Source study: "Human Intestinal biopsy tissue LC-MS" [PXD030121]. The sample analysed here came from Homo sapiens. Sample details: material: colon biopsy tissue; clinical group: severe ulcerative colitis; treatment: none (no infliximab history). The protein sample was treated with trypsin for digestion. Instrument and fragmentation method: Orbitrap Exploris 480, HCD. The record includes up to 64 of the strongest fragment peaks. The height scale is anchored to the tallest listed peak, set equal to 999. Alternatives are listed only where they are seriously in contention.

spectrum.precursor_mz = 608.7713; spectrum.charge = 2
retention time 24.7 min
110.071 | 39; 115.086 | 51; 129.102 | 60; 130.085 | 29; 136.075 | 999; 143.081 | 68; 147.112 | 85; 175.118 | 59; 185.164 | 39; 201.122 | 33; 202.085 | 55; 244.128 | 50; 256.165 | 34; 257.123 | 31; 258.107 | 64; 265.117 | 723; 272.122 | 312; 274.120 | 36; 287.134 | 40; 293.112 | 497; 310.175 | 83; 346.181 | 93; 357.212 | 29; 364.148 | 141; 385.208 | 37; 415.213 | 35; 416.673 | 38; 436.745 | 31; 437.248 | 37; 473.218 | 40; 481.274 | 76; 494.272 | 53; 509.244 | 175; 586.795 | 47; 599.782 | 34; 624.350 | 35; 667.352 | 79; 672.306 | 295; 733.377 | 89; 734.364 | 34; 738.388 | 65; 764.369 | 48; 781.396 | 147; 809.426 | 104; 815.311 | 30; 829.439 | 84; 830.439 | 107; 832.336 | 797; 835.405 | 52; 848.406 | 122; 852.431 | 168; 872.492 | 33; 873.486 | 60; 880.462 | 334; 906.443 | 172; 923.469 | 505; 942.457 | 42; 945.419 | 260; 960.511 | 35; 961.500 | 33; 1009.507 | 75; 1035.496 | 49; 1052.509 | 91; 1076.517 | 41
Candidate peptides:
  GDVIC[+57.0215]YYGNR (prob. 99%)
Modifications: carbamidomethylation on C5
Monoisotopic mass: 1215.5343 Da
Explained intensity: 39%
Backbone bonds with an ion: 6 of 9
From protein: Transport and Golgi organization protein 2 homolog (TANGO2, Q6ICL3)
Species: Homo sapiens
Measured neutral mass: 1215.528 Da
Peak labels:
110.071 | 39 [unknown]; 115.086 | 51 [unknown]; 129.102 | 60 [unknown]; 130.085 | 29 [unknown]; 136.075 | 999 [imm. Y]; 143.081 | 68 [unknown]; 147.112 | 85 [unknown]; 175.118 | 59 [y_1]; 185.164 | 39 [unknown]; 201.122 | 33 [unknown]; 202.085 | 55 [unknown]; 244.128 | 50 [a_3]; 256.165 | 34 [unknown]; 257.123 | 31 [unknown]; 258.107 | 64 [unknown]; 265.117 | 723 [unknown]; 272.122 | 312 [b_3]; 274.120 | 36 [unknown]; 287.134 | 40 [unknown]; 293.112 | 497 [unknown]; 310.175 | 83 [unknown]; 346.181 | 93 [y_3]; 357.212 | 29 [a_4]; 364.148 | 141 [unknown]; 385.208 | 37 [b_4]; 415.213 | 35 [unknown]; 416.673 | 38 [y_6(2+)]; 436.745 | 31 [unknown]; 437.248 | 37 [unknown]; 473.218 | 40 [y_7(2+)]; 481.274 | 76 [unknown]; 494.272 | 53 [unknown]; 509.244 | 175 [y_4]; 586.795 | 47 [unknown]; 599.782 | 34 [unknown]; 624.350 | 35 [unknown]; 667.352 | 79 [unknown]; 672.306 | 295 [y_5]; 733.377 | 89 [unknown]; 734.364 | 34 [unknown]; 738.388 | 65 [unknown]; 764.369 | 48 [unknown]; 781.396 | 147 [unknown]; 809.426 | 104 [unknown]; 815.311 | 30 [y_6-NH3]; 829.439 | 84 [unknown]; 830.439 | 107 [unknown]; 832.336 | 797 [y_6]; 835.405 | 52 [unknown]; 848.406 | 122 [unknown]; 852.431 | 168 [unknown]; 872.492 | 33 [unknown]; 873.486 | 60 [unknown]; 880.462 | 334 [unknown]; 906.443 | 172 [unknown]; 923.469 | 505 [unknown]; 942.457 | 42 [unknown]; 945.419 | 260 [y_7]; 960.511 | 35 [unknown]; 961.500 | 33 [unknown]; 1009.507 | 75 [unknown]; 1035.496 | 49 [unknown]; 1052.509 | 91 [unknown]; 1076.517 | 41 [unknown]